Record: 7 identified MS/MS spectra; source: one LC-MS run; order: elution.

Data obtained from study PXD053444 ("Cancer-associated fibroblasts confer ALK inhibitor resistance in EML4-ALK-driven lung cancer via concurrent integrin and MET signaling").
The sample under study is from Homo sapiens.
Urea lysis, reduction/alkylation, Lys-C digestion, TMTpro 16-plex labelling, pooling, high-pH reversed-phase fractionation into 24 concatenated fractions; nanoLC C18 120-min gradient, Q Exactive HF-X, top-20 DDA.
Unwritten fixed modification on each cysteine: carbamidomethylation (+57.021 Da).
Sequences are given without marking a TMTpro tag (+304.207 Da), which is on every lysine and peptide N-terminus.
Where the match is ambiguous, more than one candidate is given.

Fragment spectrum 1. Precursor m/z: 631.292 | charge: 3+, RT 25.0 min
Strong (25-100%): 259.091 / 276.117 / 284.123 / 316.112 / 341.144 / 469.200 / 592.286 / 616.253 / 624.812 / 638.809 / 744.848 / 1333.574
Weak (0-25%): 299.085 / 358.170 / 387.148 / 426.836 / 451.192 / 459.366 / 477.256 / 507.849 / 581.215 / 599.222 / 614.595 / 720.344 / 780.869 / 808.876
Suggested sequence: GDDQSRQGGAPDAGQE [90%]
Modified residues: only the fixed ones | Protein match: T-complex protein 1 subunit gamma (CCT3, P49368) | Location: 530-545 | Order taken from the database: G1-D2, S5-A10, P11-D12, A13-G14, Q15-E16
Peak assignments: 259.091 is y2-NH3, 276.117 is y2, 284.123 is internal APD, 316.112 is y3-NH3, 341.144 is internal GAPD, 387.148 is y4-NH3, 469.200 is internal PDAGQ, 477.256 is b2, 592.286 is b3, 599.222 is y6-NH3, 616.253 is y6, 638.809 is b10++, 720.344 is b4, 744.848 is b12++, 808.876 is b14++

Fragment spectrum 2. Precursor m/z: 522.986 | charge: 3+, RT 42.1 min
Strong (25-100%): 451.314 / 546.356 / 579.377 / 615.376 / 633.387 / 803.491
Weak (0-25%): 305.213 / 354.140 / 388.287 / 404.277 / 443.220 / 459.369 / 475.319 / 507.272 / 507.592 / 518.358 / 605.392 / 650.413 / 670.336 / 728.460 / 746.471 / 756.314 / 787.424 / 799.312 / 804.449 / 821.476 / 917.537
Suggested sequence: VAASIGNAQK [99%]
Modified residues: only the fixed ones | Protein match: PDZ and LIM domain protein 1 (PDLIM1, O00151) | Location: 247-256 | Order taken from the database: none
Peak assignments: 305.213 is whole tag, 404.277 is b1, 451.314 is y1, 475.319 is b2, 518.358 is a3, 546.356 is b3, 579.377 is y2, 605.392 is a4, 615.376 is b4-H2O, 633.387 is b4, 650.413 is y3, 728.460 is b5-H2O, 746.471 is b5, 803.491 is b6, 804.449 is y5-NH3, 821.476 is y5, 917.537 is b7

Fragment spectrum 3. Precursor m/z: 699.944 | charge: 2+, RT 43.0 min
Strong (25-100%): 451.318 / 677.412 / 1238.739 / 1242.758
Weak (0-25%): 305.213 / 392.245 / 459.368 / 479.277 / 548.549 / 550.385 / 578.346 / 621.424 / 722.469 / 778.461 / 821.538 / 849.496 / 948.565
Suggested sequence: SSVVTAVK [99%]
Modified residues: only the fixed ones | Protein match: Cullin-associated NEDD8-dissociated protein 1 (CAND1, Q86VP6) | Location: 983-990 | Order taken from the database: none
Peak assignments: 305.213 is whole tag, 392.245 is b1, 451.318 is y1, 479.277 is b2, 550.385 is y2, 578.346 is b3, 621.424 is y3, 677.412 is b4, 722.469 is y4, 778.461 is b5, 821.538 is y5, 849.496 is b6, 948.565 is b7

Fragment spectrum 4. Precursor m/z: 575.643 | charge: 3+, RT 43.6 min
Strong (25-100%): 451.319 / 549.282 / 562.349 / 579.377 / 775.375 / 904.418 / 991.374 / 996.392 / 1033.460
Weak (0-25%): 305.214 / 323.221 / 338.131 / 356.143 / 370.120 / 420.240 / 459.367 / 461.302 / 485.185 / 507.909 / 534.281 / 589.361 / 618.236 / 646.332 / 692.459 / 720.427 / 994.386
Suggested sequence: DEPEEELQK [99%]
Modified residues: only the fixed ones | Protein match: Treacle protein (TCOF1, Q13428) | Location: 1415-1423 | Order taken from the database: none
Peak assignments: 305.214 is whole tag, 338.131 is internal EPE-H2O, 356.143 is internal EPE, 420.240 is b1, 451.319 is y1, 485.185 is internal EPEE, 549.282 is b2, 562.349 is y2-NH3, 579.377 is y2, 646.332 is b3, 692.459 is y3, 775.375 is b4, 904.418 is b5, 1033.460 is b6

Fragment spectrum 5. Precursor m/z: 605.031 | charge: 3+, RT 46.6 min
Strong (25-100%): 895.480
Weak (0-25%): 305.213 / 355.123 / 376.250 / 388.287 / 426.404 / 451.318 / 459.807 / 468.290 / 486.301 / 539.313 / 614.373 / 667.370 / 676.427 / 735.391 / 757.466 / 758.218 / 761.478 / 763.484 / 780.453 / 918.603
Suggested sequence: AYQIDPTLRK [99%]
Modified residues: only the fixed ones | Protein match: Activating signal cointegrator 1 complex subunit 3 (ASCC3, Q8N3C0) | Location: 939-948 | Order taken from the database: P6-R9
Peak assignments: 305.213 is whole tag, 376.250 is b1, 451.318 is y1, 459.807 is y5++, 468.290 is internal PTLR, 539.313 is b2, 667.370 is b3, 780.453 is b4, 895.480 is b5, 918.603 is y5

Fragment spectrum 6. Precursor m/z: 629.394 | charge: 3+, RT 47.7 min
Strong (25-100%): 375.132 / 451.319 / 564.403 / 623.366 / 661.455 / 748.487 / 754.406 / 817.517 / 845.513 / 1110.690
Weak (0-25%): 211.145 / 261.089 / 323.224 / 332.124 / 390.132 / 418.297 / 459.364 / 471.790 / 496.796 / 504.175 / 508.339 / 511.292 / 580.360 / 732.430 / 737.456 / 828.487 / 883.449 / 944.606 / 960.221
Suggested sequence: REAALPPVSPLK [99%]
Modified residues: only the fixed ones | Protein match: Eukaryotic translation initiation factor 4 gamma 1 (EIF4G1, Q04637) | Location: 1223-1234 | Order taken from the database: R1-A4, P7-V8
Peak assignments: 211.145 is internal LP, 451.319 is y1, 471.790 is b6++, 564.403 is y2, 661.455 is y3, 732.430 is b4, 748.487 is y4, 817.517 is a5, 828.487 is b5-NH3, 845.513 is b5, 944.606 is y6

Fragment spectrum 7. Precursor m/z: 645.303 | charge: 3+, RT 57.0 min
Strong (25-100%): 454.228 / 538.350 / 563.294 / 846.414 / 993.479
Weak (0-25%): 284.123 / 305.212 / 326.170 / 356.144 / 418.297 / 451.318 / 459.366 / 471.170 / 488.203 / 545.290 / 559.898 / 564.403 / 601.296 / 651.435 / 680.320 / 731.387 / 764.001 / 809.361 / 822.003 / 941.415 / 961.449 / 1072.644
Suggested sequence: EEPADFPVEQPEEN [90%]
Modified residues: only the fixed ones | Protein match: DBIRD complex subunit ZNF326 (ZNF326, Q5BKZ1) | Location: 569-582 | Order taken from the database: E1-E2, P3-A4, P7-Q10, P11-N14
Peak assignments: 284.123 is internal PAD, 305.212 is whole tag, 326.170 is internal PVE, 356.144 is internal PEE, 454.228 is internal PVEQ, 471.170 is y4-NH3, 488.203 is y4, 545.290 is b2-H2O, 563.294 is b2, 680.320 is internal PVEQPE, 731.387 is b4, 846.414 is b5, 941.415 is y8, 993.479 is b6